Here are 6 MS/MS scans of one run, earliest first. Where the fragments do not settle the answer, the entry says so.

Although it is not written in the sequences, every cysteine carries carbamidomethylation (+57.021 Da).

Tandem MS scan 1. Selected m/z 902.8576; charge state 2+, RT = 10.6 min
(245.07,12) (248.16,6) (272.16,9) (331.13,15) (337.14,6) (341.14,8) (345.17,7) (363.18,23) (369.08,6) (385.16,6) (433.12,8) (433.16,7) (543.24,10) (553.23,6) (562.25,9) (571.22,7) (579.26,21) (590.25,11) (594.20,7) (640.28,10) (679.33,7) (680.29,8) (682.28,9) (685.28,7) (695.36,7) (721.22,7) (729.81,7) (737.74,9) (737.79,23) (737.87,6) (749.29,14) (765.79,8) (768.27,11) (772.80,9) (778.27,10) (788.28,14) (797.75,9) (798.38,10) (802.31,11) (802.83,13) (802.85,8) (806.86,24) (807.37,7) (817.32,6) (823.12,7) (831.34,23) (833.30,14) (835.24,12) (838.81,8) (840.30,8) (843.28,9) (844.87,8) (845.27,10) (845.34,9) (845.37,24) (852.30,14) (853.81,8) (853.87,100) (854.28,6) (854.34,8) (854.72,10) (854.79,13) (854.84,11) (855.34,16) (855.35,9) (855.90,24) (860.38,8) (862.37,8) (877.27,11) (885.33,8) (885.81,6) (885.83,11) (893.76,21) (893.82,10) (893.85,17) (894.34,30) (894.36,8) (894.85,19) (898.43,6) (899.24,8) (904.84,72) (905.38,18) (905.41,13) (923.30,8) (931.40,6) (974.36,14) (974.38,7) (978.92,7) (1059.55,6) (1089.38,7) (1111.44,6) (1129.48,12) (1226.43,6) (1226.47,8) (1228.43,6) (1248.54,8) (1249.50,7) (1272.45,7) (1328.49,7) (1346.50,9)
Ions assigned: y2 248.16; y3 363.18; y5 579.26; y7 807.37; y8 974.38; y9 1089.38; y11 1346.50; y12²⁺ 737.79; y13²⁺ 802.31; b3 331.13; b7 831.34; b10 1226.47; y3-H2O 345.17; y11-H3PO4 1248.54; y11-H2O 1328.49; b5-NH3 571.22; precursor-H3PO4²⁺ 853.87; precursor-H2O²⁺ 893.85; precursor-NH3²⁺ 894.34; int SEDT 433.16
Likeliest peptide: NSEKEQDS[Phospho]EVSEDTK
How sure: 98%
Share of listed intensity explained: 29%

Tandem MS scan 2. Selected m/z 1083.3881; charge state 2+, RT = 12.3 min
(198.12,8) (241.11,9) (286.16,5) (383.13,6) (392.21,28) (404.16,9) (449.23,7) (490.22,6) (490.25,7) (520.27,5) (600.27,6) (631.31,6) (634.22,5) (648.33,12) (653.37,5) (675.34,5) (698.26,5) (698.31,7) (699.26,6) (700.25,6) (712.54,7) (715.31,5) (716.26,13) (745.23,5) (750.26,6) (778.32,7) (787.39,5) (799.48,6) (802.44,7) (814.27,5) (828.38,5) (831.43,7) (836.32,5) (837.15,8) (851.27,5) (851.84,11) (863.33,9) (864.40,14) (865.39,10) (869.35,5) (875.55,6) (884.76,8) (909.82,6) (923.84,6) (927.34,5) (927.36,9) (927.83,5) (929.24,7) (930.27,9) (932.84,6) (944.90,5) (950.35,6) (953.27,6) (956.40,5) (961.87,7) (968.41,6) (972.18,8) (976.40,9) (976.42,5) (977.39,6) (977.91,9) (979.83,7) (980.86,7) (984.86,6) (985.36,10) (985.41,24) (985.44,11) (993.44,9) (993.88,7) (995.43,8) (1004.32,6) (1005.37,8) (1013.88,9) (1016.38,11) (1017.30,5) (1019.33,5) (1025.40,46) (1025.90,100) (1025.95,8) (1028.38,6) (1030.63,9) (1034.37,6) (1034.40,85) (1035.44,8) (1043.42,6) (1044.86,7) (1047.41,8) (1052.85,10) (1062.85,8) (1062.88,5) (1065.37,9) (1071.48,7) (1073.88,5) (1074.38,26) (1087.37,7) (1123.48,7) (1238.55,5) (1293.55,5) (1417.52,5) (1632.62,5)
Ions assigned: y4 392.21; y5 520.27; y6 648.33; y8 864.40; y9 993.44; b3 383.13; y9-NH3 976.42; b2-H3PO4 198.12; b6-H3PO4 716.26; b16-H3PO4²⁺ 932.84; precursor-H3PO4²⁺ 1034.40; precursor-H2O²⁺ 1074.38
Likeliest peptide: S[Phospho]KSYST[Phospho]DDEEDTQQSTGK
How sure: 40%
Not ruled out: S[Phospho]KSYS[Phospho]TDDEEDTQQSTGK, 25%; S[Phospho]KSY[Phospho]STDDEEDTQQSTGK, 15%; S[Phospho]KS[Phospho]YSTDDEEDTQQSTGK, 10%
Same sequence; the site is what is uncertain.

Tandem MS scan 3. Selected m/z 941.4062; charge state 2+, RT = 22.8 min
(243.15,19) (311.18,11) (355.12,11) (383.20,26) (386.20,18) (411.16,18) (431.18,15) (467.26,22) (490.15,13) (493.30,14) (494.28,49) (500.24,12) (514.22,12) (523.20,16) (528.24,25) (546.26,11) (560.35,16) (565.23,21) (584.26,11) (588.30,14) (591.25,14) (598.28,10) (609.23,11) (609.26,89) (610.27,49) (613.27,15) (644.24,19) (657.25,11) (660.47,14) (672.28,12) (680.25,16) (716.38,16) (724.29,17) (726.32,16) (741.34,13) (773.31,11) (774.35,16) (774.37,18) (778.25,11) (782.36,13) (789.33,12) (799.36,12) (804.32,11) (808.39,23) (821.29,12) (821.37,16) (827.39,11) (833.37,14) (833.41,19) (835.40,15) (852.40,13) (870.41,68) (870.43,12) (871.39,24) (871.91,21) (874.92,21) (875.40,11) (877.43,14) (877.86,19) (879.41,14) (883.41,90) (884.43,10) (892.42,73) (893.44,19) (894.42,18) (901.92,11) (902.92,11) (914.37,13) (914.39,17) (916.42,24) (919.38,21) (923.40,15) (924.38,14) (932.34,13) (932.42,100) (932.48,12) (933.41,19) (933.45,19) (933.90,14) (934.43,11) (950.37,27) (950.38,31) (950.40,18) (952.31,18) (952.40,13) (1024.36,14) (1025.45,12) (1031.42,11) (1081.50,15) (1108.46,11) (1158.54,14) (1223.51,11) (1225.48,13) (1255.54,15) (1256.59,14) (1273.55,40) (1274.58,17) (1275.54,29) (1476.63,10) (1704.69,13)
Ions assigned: y3 411.16; y5 609.26; y6 724.29; y8 950.38; y10 1108.46; b2 243.15; b5 546.26; b7 774.37; b9 932.42; b11 1158.54; b12 1273.55; y5-H2O 591.25; y8-H3PO4 852.40; b5-H2O 528.24; b12-H2O 1255.54; precursor-H3PO4²⁺ 892.42; int DLDS 431.18
Likeliest peptide: KNSTDLDSAPEDPTS[Phospho]PK
How sure: 85%
Not ruled out: another sequence or form, 15%
Share of listed intensity explained: 26%

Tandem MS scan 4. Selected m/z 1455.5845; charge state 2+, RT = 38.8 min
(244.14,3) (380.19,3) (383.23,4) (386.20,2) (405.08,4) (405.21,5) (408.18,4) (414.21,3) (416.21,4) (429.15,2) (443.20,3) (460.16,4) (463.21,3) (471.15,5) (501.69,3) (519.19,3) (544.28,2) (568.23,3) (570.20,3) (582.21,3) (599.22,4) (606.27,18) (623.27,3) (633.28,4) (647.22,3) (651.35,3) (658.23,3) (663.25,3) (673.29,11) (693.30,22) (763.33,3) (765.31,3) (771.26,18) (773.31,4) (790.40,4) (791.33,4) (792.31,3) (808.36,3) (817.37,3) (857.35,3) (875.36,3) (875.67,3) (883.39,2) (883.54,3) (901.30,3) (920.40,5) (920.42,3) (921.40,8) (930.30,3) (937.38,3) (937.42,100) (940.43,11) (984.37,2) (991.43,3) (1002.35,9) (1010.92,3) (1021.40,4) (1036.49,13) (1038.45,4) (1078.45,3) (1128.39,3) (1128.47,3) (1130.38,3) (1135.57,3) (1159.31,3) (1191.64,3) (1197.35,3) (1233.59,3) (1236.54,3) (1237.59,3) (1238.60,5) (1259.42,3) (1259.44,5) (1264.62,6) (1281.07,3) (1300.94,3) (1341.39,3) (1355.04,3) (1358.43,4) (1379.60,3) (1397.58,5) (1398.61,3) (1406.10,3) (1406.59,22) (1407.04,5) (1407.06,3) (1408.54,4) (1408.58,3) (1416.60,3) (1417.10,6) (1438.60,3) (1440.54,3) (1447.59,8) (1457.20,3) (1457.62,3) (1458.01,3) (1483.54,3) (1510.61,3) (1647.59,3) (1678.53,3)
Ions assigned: y5 606.27; y6 693.30; y8 937.42; y9 1036.49; y10 1135.57; y11 1264.62; b2 244.14; b5 599.22; b7 771.26; b10 1130.38; b11 1259.44; y3-H2O 386.20; y8-NH3 920.40; y14-H2O²⁺ 817.37; y17-H2O²⁺ 1010.92; b4-H3PO4 414.21; b7-H3PO4 673.29; precursor-H3PO4²⁺ 1406.59; int SDEQ 460.16
Likeliest peptide: RSS[Phospho]TSGDTEEEEEEEVVPFSSDEQK
How sure: 45%
Not ruled out: RSSTS[Phospho]GDTEEEEEEEVVPFSSDEQK, 25%; RSST[Phospho]SGDTEEEEEEEVVPFSSDEQK, 15%; RS[Phospho]STSGDTEEEEEEEVVPFSSDEQK, 10%
Same sequence; the site is what is uncertain.

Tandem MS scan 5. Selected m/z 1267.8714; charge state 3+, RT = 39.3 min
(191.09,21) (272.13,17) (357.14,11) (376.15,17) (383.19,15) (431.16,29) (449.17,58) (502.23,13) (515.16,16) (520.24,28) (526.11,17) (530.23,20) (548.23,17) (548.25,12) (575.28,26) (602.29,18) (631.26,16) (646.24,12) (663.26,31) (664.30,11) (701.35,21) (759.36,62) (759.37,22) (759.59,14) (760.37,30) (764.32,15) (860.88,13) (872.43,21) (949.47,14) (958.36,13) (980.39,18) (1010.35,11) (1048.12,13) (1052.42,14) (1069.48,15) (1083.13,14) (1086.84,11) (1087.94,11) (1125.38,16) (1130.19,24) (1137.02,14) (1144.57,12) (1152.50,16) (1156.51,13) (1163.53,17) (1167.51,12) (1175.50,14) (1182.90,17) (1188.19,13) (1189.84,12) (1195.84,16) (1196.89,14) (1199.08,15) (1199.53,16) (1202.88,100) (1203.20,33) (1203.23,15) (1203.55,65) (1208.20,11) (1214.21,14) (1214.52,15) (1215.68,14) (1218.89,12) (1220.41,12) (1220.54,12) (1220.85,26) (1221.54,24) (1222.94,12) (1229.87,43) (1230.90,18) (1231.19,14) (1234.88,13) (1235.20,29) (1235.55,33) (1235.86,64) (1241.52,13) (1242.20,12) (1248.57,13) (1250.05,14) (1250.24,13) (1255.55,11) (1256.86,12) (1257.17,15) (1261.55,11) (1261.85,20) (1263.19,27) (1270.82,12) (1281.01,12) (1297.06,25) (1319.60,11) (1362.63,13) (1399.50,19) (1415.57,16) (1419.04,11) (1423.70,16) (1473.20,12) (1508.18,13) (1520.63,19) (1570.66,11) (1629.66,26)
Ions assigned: y5 575.28; y7 759.36; y20²⁺ 1175.50; b4 449.17; b5 548.25; b6 663.26; b7 764.32; b9 980.39; b23²⁺ 1250.05; b28²⁺ 1570.66; y2-H2O 272.13; y14-H2O 1629.66; y25-H3PO4²⁺ 1362.63; b4-H2O 431.16; b5-H2O 530.23; b20-NH3²⁺ 1069.48; b23-NH3²⁺ 1241.52; a2 191.09; precursor-H3PO4³⁺ 1235.20; precursor-H2O³⁺ 1261.85; int PSPT 383.19
Likeliest peptide: M[Oxidation]AETVDTSEMVNGATEQRTSSKES[Phospho]S[Phospho]PIPSPTSDR
How sure: 70%
Not ruled out: another sequence or form, 30%

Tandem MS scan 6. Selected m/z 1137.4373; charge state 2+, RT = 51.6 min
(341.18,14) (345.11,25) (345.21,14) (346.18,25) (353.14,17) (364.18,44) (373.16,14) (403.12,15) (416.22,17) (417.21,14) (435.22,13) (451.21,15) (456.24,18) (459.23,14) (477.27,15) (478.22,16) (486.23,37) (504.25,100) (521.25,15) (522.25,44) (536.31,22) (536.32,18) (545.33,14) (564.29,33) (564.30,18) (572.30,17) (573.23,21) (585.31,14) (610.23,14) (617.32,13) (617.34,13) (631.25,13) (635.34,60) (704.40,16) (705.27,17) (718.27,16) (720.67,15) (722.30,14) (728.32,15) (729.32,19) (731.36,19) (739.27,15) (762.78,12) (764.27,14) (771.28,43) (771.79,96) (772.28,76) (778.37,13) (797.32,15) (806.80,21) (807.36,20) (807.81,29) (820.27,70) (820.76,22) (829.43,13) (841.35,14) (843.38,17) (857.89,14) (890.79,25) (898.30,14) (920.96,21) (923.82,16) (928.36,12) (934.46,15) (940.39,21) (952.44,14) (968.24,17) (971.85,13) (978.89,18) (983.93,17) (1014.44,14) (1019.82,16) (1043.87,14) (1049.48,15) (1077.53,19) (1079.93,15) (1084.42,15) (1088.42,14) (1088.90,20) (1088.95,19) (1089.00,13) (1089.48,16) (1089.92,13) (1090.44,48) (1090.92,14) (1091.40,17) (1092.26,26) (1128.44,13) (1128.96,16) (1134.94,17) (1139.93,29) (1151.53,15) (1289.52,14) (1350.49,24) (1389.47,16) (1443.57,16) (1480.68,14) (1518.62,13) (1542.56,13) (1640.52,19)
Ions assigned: y4 478.22; y13²⁺ 820.27; b3 364.18; b4 477.27; b5 564.30; b6 635.34; y7-H3PO4 841.35; y13-H3PO4²⁺ 771.28; y14-H3PO4²⁺ 806.80; y15-NH3²⁺ 890.79; b3-H2O 346.18; b6-H2O 617.32; a5 536.31; precursor-H2O²⁺ 1128.44
Likeliest peptide: LSYLSAPGSEYS[Phospho]MYS[Phospho]TDSR
How sure: 30%
Not ruled out: LSYLSAPGS[Phospho]EYS[Phospho]MYSTDSR, 30%; LSYLSAPGSEYS[Phospho]MYSTDS[Phospho]R, 10%; LSYLSAPGS[Phospho]EYSMYS[Phospho]TDSR, 5%; another sequence or form, 25%
Same sequence; the site is what is uncertain.

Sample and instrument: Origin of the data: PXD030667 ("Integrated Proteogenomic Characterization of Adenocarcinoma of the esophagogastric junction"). Material from Homo sapiens was analysed. The protein sample was treated with trypsin for digestion. Instrument for these spectra: autoflex.